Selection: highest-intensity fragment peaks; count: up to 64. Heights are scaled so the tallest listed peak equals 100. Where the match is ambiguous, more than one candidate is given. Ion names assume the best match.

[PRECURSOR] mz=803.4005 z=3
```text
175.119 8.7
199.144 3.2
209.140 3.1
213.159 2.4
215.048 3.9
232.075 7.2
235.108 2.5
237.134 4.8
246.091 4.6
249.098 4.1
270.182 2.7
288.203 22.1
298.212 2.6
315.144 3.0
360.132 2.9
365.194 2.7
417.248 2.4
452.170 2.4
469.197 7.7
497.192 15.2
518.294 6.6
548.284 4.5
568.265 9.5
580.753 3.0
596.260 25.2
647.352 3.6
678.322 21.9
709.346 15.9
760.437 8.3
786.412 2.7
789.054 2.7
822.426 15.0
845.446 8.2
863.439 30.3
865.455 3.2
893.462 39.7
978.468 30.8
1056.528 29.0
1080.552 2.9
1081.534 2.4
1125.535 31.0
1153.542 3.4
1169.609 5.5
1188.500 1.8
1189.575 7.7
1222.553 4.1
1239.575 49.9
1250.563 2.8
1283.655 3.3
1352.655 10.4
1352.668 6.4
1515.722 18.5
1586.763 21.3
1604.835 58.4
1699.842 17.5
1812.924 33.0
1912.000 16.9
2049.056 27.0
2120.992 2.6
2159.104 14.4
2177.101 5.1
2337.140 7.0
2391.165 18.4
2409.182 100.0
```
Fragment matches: y1 +R at 175.12, y2 +L at 288.20, y3 +E at 417.25, y4 +T at 518.29, y5 +C(cam) at 678.32, y6 +K(cam) at 863.44, y7 +D at 978.47, y8 +F at 1125.54, y9 +N at 1239.58, y10 +L at 1352.67, y11 +Y at 1515.72, y12 +A at 1586.76, y13 +L at 1699.84, y14 +I at 1812.92, y15 +V at 1912.00, y16 +H at 2049.06, y17 +Q at 2177.10, y18 +C(cam) at 2337.14, b2 +AC(cam) at 232.08, b3 +Q at 360.13, b4 +H at 497.19, b4(2+) at 249.10, b5 +V at 596.26, b6 +I at 709.35, b7 +L at 822.43, b8 +A at 893.46, b9 +Y at 1056.53, b10 +L at 1169.61, b11 +N at 1283.66, b17 at 2120.99, y9-NH3 at 1222.55, y17-H2O at 2159.10, y17-NH3(2+) at 1080.55, a4 at 469.20, a5 at 568.27, HV-CO internal at 209.14, VI internal at 213.16, AY internal at 235.11, HV internal at 237.13, ILA internal at 298.21, QHV internal at 365.19
Possible peptides:
1. AC(cam)QHVILAYLNFDK(cam)C(cam)TELR	0.90
Molecular formula: C105H166N30O31S2
Calculated mass: 2407.1777 Da
Precursor error: +0.8 ppm
Share of listed intensity explained: 69%
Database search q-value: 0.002
Source protein: Vitellogenin (NEMVEDRAFT_v1g205229, A7S177)
Species: Nematostella vectensis
Residues whose order the peaks leave open: none

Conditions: Sample from Nematostella vectensis. Protease: trypsin. Spectrometer: Q Exactive. Multiply charged fragments may be listed at their singly charged m/z, since the data were charge-deconvoluted.